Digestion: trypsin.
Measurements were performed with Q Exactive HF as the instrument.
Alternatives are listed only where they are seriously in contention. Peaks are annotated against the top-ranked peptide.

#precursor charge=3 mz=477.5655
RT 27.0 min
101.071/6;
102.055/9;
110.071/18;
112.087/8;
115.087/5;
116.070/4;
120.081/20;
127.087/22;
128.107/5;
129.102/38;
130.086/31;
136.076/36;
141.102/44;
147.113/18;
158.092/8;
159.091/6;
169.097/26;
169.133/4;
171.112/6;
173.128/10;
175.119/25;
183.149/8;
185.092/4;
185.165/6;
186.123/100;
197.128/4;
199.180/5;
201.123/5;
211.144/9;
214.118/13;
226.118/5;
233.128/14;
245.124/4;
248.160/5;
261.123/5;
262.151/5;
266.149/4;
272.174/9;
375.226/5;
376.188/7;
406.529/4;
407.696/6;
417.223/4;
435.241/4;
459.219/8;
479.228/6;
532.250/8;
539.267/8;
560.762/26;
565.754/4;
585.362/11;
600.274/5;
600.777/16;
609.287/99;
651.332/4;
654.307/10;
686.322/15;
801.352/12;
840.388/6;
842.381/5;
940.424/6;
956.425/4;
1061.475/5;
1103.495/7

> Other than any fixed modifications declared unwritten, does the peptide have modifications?
No modification to report.

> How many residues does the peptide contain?
11 amino acid residues.

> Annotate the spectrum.
175.12 -> y1 +R, 262.15 -> y2 +S, 376.19 -> y3 +N, 686.32 -> y5 +FY, 801.35 -> y6 +D, 479.23 -> y7++ +R, 560.76 -> y8++ +Y, 609.29 -> y9++ +P, 406.53 -> y9+++, 214.12 -> b2 +NV, 158.09 -> y1-NH3, 245.12 -> y2-NH3, 261.12 -> y4-H2O++, 940.42 -> y7-NH3, 1103.50 -> y8-NH3, 600.27 -> y9-H2O++, 600.78 -> y9-NH3++, 186.12 -> a2, 169.13 -> internal-VP-CO, 197.13 -> internal-VP, 417.22 -> internal-PYR, 532.25 -> internal-PYRD, 842.38 -> internal-PYRDFY, 112.09 -> Imm-R-NH3, 120.08 -> Imm-F, 136.08 -> Imm-Y

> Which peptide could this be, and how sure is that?
NVPYRDFYNSR (almost certain)